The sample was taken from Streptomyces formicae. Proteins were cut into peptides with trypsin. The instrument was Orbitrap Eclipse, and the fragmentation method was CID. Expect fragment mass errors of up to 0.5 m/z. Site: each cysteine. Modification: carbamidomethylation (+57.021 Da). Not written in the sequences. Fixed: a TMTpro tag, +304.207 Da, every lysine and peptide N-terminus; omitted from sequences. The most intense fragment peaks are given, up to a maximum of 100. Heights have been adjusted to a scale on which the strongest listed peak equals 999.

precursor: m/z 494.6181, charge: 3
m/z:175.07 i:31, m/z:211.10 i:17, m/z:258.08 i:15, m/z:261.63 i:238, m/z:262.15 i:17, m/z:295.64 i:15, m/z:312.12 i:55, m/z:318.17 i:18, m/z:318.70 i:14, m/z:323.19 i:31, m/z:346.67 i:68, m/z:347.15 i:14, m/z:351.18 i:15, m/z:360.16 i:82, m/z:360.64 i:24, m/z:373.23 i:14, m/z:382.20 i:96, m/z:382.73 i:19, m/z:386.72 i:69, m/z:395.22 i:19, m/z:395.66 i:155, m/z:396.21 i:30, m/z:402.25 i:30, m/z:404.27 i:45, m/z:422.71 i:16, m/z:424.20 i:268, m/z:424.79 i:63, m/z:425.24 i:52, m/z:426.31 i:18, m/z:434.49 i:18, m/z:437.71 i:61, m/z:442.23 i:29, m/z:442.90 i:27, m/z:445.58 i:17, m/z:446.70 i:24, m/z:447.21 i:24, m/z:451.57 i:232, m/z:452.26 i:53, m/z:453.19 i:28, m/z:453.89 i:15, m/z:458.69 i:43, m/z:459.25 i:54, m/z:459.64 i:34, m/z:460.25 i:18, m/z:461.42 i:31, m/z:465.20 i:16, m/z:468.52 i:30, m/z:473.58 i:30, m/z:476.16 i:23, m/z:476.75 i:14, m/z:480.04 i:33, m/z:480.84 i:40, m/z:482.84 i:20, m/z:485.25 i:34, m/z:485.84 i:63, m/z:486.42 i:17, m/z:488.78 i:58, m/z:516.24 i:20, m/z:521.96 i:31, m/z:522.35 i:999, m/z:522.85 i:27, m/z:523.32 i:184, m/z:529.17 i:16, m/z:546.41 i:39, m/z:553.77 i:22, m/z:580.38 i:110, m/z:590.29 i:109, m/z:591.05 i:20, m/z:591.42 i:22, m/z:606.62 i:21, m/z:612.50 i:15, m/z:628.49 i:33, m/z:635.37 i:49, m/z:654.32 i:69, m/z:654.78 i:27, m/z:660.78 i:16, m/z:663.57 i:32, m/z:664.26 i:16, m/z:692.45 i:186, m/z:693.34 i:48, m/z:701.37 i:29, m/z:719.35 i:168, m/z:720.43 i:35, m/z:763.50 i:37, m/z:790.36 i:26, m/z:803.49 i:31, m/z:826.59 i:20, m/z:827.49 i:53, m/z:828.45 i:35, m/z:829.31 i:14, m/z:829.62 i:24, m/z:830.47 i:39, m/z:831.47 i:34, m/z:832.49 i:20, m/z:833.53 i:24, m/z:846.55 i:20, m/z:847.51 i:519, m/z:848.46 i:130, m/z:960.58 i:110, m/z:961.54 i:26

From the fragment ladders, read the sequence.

A precursor at m/z 494.6181 with charge 3+ means a neutral mass of 1480.832 Da.

y ladder as read from the C-terminus, with water plus a proton (19.018) as the base:
y1 175.07: +156.05 = R
y2 312.12: +137.05 = H
y4 522.35: +210.23 = possibly L/I + P
y5 635.37: +113.02 = L/I
y6 692.45: +57.08 = G
y7 763.50: +71.05 = A
Remainder from the last y ion to MH+: 718.34 = a gap, left open

Take a proton (1.007) as the start and read the b series from the N-terminus:
b1 404.27: +403.26 = V with the terminal +304.21
b? 590.29: +186.02 = possibly W, or A + D, or E + G, or S + V
b? 719.35: +129.06 = E
b? 790.36: +71.01 = A
b? 847.51: +57.15 = G
b? 960.58: +113.07 = L/I

Partial sequence: V(186.02 Da)EAGL(210.23 Da)HR. Any L could be I.

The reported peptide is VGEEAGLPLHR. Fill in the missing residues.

The gap of 186.02 is GE, calculated 186.064.
The gap of 210.23 is PL, calculated 210.137.
The whole peptide comes to 1480.832 Da, against 1480.832 measured.

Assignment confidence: near certain, 99%
Ion assignments:
y1	175.07
y4++	261.63
y2	312.12
y6++	346.67
b4++ or y10+++	360.16
y7++	382.20
b5++	395.66
b1	404.27
b6++	424.20
y4	522.35
b3	590.29
y5	635.37
b10++	654.32
y6	692.45
y6 M+1	693.34
b4-H2O	701.37
b4	719.35
b4 M+1	720.43
y7	763.50
b5	790.36
b6	847.51
b6 M+1	848.46
b7	960.58
b7 M+1	961.54